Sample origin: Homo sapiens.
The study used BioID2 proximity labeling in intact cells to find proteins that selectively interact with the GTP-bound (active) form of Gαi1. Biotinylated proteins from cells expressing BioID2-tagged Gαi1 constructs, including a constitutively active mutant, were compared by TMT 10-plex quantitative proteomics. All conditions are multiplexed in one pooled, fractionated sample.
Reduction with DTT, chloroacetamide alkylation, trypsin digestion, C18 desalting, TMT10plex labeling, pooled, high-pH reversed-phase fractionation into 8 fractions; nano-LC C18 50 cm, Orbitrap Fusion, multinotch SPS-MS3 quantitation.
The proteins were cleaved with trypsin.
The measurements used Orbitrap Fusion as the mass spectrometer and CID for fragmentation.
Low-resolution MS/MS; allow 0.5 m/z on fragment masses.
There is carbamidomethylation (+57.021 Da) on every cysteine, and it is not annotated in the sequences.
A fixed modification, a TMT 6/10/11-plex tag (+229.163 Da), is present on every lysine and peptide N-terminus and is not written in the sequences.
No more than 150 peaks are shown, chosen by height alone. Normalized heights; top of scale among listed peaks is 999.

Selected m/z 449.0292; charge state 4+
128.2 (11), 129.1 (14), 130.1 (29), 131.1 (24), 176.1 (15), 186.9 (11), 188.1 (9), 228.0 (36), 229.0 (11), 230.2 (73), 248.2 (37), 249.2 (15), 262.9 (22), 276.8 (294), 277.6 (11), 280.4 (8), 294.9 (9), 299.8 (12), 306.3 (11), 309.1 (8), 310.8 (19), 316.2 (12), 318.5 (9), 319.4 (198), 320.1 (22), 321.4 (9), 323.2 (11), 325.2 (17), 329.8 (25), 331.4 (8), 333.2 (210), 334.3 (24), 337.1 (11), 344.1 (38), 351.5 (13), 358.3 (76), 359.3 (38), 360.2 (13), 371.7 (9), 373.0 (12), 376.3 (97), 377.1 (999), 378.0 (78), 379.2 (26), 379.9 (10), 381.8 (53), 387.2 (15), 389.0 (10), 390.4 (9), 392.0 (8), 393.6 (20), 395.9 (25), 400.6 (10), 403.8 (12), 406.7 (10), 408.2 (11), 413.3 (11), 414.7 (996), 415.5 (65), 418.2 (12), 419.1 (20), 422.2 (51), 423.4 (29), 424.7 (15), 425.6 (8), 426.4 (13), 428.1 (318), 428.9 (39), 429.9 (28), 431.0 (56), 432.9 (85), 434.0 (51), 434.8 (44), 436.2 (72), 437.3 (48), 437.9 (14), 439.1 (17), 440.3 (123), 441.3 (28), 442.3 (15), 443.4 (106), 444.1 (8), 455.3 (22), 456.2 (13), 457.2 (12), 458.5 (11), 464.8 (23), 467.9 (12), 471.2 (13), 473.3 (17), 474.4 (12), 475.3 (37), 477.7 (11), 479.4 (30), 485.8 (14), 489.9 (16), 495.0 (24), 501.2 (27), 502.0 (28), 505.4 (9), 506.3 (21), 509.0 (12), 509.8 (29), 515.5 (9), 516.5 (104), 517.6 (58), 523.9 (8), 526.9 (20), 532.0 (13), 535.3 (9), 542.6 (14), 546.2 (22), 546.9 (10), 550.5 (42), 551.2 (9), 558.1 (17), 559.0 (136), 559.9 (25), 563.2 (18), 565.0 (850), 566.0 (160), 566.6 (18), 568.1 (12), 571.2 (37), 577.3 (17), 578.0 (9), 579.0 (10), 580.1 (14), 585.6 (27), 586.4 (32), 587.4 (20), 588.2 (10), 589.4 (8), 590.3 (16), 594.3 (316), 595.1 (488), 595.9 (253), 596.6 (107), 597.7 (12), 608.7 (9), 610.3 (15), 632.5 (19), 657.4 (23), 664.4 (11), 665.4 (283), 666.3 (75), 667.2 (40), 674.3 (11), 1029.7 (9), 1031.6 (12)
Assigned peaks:
b3++ 276.8
b4++ 333.2
b1 358.3
y8+++ 377.1
y9+++ 414.7
b2 455.3
y7++ 516.5
y8++ 565.0
b8++ 657.4
b4 665.4
b4 isotope 666.3
Assignment: QPPIPPPKPAHR
Confidence: 98%
Runners-up: nothing close
Formula: C78[13C]8H139N21[15N]2O18; Precursor mass error: -0.0 ppm; Matched intensity: 44%; Measured neutral mass: 1792.088 Da